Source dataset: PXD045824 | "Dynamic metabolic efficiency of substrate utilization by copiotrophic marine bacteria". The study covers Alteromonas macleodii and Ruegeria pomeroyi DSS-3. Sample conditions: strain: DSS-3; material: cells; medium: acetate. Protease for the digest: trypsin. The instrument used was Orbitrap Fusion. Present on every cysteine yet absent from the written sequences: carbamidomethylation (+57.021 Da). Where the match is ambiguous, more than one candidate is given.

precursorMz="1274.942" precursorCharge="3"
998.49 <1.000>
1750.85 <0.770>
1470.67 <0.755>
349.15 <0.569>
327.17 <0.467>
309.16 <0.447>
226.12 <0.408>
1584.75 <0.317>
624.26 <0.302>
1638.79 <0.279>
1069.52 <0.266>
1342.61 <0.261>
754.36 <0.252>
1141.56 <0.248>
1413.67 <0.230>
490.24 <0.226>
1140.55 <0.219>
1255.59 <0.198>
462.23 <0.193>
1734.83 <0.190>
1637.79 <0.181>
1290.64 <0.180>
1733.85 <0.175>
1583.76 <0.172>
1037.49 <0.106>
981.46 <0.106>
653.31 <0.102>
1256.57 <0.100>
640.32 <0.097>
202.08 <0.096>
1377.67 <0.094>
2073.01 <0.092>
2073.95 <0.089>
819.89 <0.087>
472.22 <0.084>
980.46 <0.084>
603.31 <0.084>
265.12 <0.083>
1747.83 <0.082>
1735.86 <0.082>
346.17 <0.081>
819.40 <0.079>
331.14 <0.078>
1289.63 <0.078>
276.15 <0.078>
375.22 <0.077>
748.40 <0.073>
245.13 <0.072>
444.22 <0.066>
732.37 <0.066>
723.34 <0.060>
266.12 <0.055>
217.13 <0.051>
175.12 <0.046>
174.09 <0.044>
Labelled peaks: 174.09 a2, 202.08 b2, 217.13 int(PF-CO), 226.12 int(PQ), 245.13 int(PF), 265.12 int(YT), 266.12 int(HQ), 276.15 y2, 327.17 y5++, 331.14 b3-H2O, 346.17 int(PFT), 349.15 b3, 375.22 y3, 444.22 b4-H2O, 462.23 b4, 490.24 y4, 603.31 int(PQTYL), 624.26 int(PFTYD), 653.31 y5, 754.36 y6, 819.40 b14++, 980.46 b9-H2O, 981.46 y8-NH3, 998.49 y8, 1069.52 y9, 1140.55 y10, 1141.56 y10 iso1, 1255.59 y11, 1342.61 y12, 1377.67 b25++, 1413.67 y13, 1470.67 y14, 1583.76 y15, 1637.79 b14, 1638.79 b14 iso1, 1733.85 b15-NH3, 1750.85 b15, 2073.01 y19
Best candidate: NSFLSGQYTIHQNFLPQTYLGASDAAPFTYDVEK
P(correct): 0.99
Share of listed intensity explained: 80%; Bond coverage: 18 of 33; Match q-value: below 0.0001